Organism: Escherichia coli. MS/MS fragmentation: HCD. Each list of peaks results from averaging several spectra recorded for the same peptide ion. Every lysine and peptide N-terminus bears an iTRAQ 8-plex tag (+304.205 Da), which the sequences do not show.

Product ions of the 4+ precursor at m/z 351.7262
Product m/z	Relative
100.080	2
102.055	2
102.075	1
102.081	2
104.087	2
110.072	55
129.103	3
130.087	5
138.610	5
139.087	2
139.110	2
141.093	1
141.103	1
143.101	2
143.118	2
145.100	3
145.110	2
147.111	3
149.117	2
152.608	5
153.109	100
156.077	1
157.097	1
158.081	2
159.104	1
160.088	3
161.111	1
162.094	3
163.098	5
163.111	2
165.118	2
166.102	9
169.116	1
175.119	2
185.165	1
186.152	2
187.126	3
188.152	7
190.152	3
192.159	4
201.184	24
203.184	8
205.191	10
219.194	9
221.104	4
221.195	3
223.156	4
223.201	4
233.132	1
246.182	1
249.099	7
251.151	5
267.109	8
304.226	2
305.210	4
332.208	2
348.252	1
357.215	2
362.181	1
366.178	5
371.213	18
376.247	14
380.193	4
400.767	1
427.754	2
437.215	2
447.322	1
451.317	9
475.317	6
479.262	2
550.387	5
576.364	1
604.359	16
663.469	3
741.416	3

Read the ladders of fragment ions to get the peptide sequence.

A neutral mass of 1402.876 Da follows from the precursor at m/z 351.7262 with charge 4+.

y ions read from the C-terminal end; the starting point is water plus a proton (19.018):
y1 451.317: +432.299 = K(+304.21)
y2 550.387: +99.070 = V
y3 663.469: +113.082 = L/I
Gap from the last y ion to MH+: 740.41 = residues left unassigned

The b ions, taken from the N-terminus, build up from a proton (1.007):
b1 376.247: +375.240 = A with the terminal +304.21
b2 475.317: +99.070 = V
b3 604.359: +129.042 = E
b4 741.416: +137.057 = H
From the last b ion up to MH+ less water: 644.46 = residues left unassigned

The match is AVEHLVK (calculated mass 1402.876 Da). The masses do not tell L from I, so that choice is not read from the ladders.

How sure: near certain
Peak annotations: y1 451.317, y2 550.387, y3 663.469, y4^2+ 400.767, b1 376.247, b2 475.317, b3 604.359, b4 741.416, b4^2+ 371.213, b5^2+ 427.754, a1 348.252, a2 447.322, a3 576.364, internal EHL-H2O 362.181, internal VEH 366.178, internal EHL 380.193, internal VEHL 479.262, imm. E 102.055, imm. H 110.072, intact tag 305.210